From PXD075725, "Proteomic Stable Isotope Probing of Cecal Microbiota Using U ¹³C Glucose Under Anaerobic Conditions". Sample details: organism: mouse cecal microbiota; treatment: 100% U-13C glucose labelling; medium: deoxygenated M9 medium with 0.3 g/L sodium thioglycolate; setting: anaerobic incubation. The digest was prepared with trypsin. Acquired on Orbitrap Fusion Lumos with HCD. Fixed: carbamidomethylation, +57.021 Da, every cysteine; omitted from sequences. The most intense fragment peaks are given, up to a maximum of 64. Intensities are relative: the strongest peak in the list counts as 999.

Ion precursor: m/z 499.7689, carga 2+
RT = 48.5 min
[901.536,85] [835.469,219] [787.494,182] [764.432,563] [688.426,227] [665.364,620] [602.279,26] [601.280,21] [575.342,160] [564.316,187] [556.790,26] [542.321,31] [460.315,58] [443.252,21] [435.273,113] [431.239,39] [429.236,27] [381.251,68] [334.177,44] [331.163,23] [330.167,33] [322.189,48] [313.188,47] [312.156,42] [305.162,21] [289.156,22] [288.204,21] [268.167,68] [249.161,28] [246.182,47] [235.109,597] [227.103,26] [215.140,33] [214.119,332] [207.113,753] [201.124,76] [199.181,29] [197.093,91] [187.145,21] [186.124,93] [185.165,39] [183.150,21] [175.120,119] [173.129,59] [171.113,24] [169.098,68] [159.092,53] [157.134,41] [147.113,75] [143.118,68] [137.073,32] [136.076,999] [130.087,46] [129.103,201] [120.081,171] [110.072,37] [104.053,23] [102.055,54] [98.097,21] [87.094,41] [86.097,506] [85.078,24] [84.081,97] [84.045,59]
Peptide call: YAVTELFR [secure, 99%]
PTMs: none
Monoisotopic mass: 997.5233 Da
Bonds covered: 7 of 7
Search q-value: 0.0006
Order not fixed by the main ion series: none
Annotation:
136.076  imm(Y)
207.113  a2
665.364  y5
235.109  b2
764.432  y6
86.097  imm(L/I)
835.469  y7
564.316  y4
120.081  imm(F)
175.120  y1
435.273  y3
201.124  int. VT
143.118  int. AV-CO
173.129  int. VT-CO
84.045  imm(E-H2O)
102.055  imm(E)
322.189  y2
334.177  b3
312.156  int. VTE-H2O
330.167  int. VTE
171.113  int. AV
305.162  y2-NH3
443.252  int. VTEL